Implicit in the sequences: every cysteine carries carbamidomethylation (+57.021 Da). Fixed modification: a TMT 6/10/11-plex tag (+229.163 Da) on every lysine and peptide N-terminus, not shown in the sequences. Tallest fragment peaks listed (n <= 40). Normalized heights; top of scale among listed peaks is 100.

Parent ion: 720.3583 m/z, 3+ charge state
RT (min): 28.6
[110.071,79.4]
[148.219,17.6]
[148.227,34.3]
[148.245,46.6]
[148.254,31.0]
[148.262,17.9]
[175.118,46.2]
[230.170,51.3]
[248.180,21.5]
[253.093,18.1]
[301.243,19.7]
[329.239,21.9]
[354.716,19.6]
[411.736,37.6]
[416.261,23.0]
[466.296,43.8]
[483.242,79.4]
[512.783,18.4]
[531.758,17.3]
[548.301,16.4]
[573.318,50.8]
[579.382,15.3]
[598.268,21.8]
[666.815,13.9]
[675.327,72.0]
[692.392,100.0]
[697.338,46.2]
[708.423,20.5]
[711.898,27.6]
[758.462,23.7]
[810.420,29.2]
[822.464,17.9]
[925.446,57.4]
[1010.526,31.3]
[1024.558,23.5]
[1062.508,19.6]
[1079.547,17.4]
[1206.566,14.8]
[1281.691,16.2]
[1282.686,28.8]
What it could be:
* VHLENMGSHDIVDGNHR [99%]
Mods: only the fixed ones
Formula: C87[13C]4H144N29[15N]O29S
Calculated mass: 2158.0541 Da
Intensity explained: 62%
Bond coverage: 14 of 16
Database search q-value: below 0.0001
Peak assignments:
[110.071,79.4] [Imm-H]
[148.219,17.6] [?]
[148.227,34.3] [?]
[148.245,46.6] [?]
[148.254,31.0] [?]
[148.262,17.9] [?]
[175.118,46.2] [y1]
[230.170,51.3] [intact tag]
[248.180,21.5] [?]
[253.093,18.1] [int HD]
[301.243,19.7] [a1]
[329.239,21.9] [b1]
[354.716,19.6] [b4 2+]
[411.736,37.6] [b5 2+]
[416.261,23.0] [?]
[466.296,43.8] [b2]
[483.242,79.4] [y4]
[512.783,18.4] [?]
[531.758,17.3] [y9 2+]
[548.301,16.4] [?]
[573.318,50.8] [?]
[579.382,15.3] [b3]
[598.268,21.8] [y5]
[666.815,13.9] [b10-NH3 2+]
[675.327,72.0] [b10 2+]
[692.392,100.0] [?]
[697.338,46.2] [y6]
[708.423,20.5] [b4]
[711.898,27.6] [?]
[758.462,23.7] [?]
[810.420,29.2] [y7]
[822.464,17.9] [b5]
[925.446,57.4] [y8]
[1010.526,31.3] [b7]
[1024.558,23.5] [?]
[1062.508,19.6] [y9]
[1079.547,17.4] [b8-H2O]
[1206.566,14.8] [y11]
[1281.691,16.2] [?]
[1282.686,28.8] [?]

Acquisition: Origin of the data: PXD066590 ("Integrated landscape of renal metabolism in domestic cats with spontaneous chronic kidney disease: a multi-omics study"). In terms of species, the sample is from Felis catus. Peptides were produced with trypsin as the protease. The instrument in this experiment was Orbitrap Fusion Lumos.